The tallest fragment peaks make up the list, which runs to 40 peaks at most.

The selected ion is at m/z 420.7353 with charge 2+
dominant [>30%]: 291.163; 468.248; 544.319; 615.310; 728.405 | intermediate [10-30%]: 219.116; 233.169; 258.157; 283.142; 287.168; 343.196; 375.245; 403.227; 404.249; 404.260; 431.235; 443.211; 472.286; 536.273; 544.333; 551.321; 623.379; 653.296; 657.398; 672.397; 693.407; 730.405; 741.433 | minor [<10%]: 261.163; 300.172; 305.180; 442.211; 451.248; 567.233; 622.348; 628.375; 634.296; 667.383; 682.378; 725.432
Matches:
* FAAFLSGK: 0.99
Intensity explained: 16%
Bond coverage: 4 of 7
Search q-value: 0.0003
Source protein: Histidinol dehydrogenase (hisD, Q57F99)
Species: Brucella abortus
Neutral mass: 839.456 Da
Order not fixed by the main ion series: F1-A2, S6-K8
Assigned peaks:
219.116 b2+
291.163 y3+
404.249 y4+
551.321 y5+
622.348 y6+

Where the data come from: Material from Brucella abortus was analysed. Sample conditions: material: cell lysate; extract: Strep-tag affinity pull-down of MpcA (MagStrep XT beads). Protein digestion was performed with trypsin. The instrument used was timsTOF Pro.